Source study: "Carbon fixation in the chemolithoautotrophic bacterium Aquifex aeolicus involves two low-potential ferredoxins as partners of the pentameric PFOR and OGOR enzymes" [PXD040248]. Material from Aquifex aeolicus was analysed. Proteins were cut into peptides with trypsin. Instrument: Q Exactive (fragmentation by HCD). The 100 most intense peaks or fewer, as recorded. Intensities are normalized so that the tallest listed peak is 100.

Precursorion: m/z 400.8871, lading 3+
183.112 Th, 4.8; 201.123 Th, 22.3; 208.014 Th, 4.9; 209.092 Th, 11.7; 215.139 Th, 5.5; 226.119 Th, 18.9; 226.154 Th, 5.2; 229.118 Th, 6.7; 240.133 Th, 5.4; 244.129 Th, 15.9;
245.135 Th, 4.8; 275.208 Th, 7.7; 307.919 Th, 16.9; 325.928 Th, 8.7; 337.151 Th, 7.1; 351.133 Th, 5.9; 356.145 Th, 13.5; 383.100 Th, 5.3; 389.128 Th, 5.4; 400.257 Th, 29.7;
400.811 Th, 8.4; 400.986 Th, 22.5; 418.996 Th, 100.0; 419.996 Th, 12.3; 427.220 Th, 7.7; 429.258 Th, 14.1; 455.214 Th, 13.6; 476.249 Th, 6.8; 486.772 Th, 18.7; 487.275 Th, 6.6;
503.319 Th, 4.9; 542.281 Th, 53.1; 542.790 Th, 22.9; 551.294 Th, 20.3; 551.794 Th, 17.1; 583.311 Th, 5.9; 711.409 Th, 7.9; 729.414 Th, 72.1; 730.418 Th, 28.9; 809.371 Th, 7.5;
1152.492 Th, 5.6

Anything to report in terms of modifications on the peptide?
No.

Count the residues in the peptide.
Residue count: 10.

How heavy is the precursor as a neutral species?
Using (m/z − 1.00728) × 3, the mass is 1199.639 Da.

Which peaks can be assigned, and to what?
275.208 y2
503.319 y4
729.414 y6
429.258 y7(2+)
486.772 y8(2+)
551.294 y9(2+)
229.118 b2
711.409 y6-H2O
455.214 b4-NH3
809.371 b7-H2O
201.123 a2
226.154 KP internal
244.129 DK internal
356.145 PEE internal
583.311 PEEVK internal
245.135 DK internal M+1
487.275 y8(2+) M+1
551.794 y9(2+) M+1
730.418 y6 M+1

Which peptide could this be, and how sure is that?
VEDKPEEVKK
Confidence in the match: 0.99

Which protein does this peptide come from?
5,10-methylenetetrahydrofolate reductase (metF, O67422), residues 239 to 248.